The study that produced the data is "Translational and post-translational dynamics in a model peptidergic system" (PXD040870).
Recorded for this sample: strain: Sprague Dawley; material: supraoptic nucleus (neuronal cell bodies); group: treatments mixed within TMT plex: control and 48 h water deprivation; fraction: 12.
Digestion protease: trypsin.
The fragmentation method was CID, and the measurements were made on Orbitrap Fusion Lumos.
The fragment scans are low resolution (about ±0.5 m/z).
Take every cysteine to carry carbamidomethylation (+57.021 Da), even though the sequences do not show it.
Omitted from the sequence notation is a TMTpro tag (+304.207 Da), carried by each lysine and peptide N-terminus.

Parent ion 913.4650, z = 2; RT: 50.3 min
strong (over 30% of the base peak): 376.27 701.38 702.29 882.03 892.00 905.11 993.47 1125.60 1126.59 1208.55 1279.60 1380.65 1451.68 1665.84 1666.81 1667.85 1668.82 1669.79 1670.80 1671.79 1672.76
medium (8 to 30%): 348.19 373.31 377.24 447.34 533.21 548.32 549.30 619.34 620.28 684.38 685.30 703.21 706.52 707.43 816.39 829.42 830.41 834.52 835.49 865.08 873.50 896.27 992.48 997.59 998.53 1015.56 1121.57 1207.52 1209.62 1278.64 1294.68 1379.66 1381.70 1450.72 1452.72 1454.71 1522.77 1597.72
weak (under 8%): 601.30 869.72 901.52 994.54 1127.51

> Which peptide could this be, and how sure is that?
AATASQYQPACPTR
Chance of being right: 0.99

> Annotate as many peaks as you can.
348.19 [a1], 373.31 [y3], 376.27 [b1], 377.24 [b1 isotope], 447.34 [b2], 533.21 [y4], 548.32 [b3], 601.30 [b4-H2O], 619.34 [b4], 620.28 [b4 isotope], 684.38 [y6-NH3], 701.38 [y6], 706.52 [b5], 816.39 [b6-H2O], 829.42 [y7], 834.52 [b6], 835.49 [b6 isotope], 992.48 [y8], 997.59 [b7], 998.53 [b7 isotope], 1125.60 [b8], 1207.52 [y10], 1278.64 [y11], 1379.66 [y12], 1450.72 [y13], 1522.77 [a12]

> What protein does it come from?
Protein N-terminal glutamine amidohydrolase (Ntaq1, Q5BJV9), residues 7 to 20; it is shared, with other genes numbering 2.

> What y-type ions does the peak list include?
y3, y4, y6, y7, y8, y10, y11, y12 and y13.

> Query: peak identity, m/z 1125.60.
The annotation at m/z 1125.60 is b8, which stands for the first 8 residues (AATASQYQ), charge 1+.

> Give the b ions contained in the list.
b1, b2, b3, b4, b5, b6, b7 and b8.